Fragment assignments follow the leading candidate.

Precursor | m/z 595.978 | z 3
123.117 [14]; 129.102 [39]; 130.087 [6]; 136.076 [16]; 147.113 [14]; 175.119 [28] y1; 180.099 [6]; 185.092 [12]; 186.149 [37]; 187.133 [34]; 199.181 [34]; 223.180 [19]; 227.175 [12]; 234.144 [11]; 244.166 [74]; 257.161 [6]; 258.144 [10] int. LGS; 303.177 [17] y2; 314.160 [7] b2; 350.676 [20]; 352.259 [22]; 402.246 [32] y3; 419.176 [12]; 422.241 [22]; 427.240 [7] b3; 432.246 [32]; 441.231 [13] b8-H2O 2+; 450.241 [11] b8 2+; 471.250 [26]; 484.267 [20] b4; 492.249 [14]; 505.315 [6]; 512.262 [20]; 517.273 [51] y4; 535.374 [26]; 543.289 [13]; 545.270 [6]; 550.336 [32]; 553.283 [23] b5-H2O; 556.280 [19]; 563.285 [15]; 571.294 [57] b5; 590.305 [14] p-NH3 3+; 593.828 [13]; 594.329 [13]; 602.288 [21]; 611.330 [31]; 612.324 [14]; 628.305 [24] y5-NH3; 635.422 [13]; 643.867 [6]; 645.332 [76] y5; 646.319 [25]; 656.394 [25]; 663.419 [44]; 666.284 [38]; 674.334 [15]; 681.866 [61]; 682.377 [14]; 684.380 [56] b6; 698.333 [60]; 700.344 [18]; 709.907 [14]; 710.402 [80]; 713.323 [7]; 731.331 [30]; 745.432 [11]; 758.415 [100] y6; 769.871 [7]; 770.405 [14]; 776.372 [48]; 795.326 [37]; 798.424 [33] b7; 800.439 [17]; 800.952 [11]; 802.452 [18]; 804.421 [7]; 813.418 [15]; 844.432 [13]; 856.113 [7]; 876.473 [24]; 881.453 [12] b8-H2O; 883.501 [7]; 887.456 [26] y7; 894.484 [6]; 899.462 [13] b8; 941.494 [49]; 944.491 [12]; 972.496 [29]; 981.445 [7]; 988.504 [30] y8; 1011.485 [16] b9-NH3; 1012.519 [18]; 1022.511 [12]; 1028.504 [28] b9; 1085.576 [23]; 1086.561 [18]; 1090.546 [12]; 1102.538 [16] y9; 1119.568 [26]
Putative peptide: [Carbamyl]-RNLGSINTELQDVQR, almost certain, 99%
Modifications: carbamylation on the N-terminus | Chemical formula: C72H124N26O27 | Theoretical neutral mass: 1784.9129 Da | Intensity explained: 31% | Bonds covered: 13 of 14 | Source protein: Vesicle-trafficking protein SEC22b (SEC22B, O75396) | Residues: 133-147 | Taxon: Homo sapiens | Neutral mass: 1784.912 Da | Residues the ladder does not order: R1-N2

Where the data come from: This sample is of Homo sapiens origin. Experimental condition: strain: U2OS; treatment: hydroxyurea; time: 2 h; extract: His10-SUMO-2 conjugate purification (denaturing). The enzyme used for digestion was trypsin. The peptide ions were fragmented by HCD.